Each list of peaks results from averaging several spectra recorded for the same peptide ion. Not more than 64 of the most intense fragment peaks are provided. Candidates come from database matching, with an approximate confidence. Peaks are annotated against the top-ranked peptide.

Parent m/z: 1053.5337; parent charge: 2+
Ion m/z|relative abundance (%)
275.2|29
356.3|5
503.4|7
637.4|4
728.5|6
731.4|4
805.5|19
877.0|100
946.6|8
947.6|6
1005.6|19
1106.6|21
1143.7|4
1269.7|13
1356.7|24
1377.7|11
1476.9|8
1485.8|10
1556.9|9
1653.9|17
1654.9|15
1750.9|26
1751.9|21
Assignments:
275.2 → y3 +GAK
503.4 → y5 +EV
805.5 → y9
1005.6 → y11 +LS
1106.6 → y12 +T
1269.7 → y13 +Y
1356.7 → y14 +S
1485.8 → y15 +E
1556.9 → y16 +A
1653.9 → y17 +P
1750.9 → y18 +P
731.4 → y8-NH3
1654.9 → y17 iso1
1751.9 → y18 iso1
Leading candidate: ELIPPAESYTLSGSASEVGAK, almost certain, 99%
Mods: none
Theoretical neutral mass: 2105.0528 Da
Intensity explained: 60%
Bonds covered: 11 of 20

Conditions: The sample comes from Zea mays. Spectra were acquired by HCD fragmentation. Low-resolution MS/MS; allow 0.5 m/z on fragment masses.